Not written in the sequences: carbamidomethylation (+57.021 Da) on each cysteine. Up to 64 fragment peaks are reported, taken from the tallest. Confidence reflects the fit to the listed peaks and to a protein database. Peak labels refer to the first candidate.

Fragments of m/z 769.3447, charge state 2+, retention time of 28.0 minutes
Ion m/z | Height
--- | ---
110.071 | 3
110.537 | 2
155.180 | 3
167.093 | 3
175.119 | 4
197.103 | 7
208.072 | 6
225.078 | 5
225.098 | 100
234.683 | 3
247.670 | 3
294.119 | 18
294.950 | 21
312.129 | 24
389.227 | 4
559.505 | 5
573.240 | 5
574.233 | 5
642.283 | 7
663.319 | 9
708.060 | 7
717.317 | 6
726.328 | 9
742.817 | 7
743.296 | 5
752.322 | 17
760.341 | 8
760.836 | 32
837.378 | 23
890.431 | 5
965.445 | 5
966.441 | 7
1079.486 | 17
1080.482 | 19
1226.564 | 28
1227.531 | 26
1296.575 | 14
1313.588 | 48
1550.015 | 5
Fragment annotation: 110.071 -> imm H, 175.119 -> y1, 197.103 -> a2, 225.098 -> b2, 294.119 -> b3-18, 312.129 -> b3, 573.240 -> b5, 663.319 -> y5, 717.317 -> y12-17(2+), 760.341 -> p-18(2+), 760.836 -> p-17(2+), 837.378 -> y7, 965.445 -> y8, 1079.486 -> y9, 1080.482 -> y9 13C, 1226.564 -> y10, 1296.575 -> y11-17, 1313.588 -> y11
Interpretation: SHSFNQSSSSQWR
Reliability: firm
Modifications: none; Elemental formula: C64H92N22O23; Precursor mass error: +2.8 ppm; Neutral mass: 1536.675 Da

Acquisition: Biological source: Homo sapiens. Fragmentation type: HCD.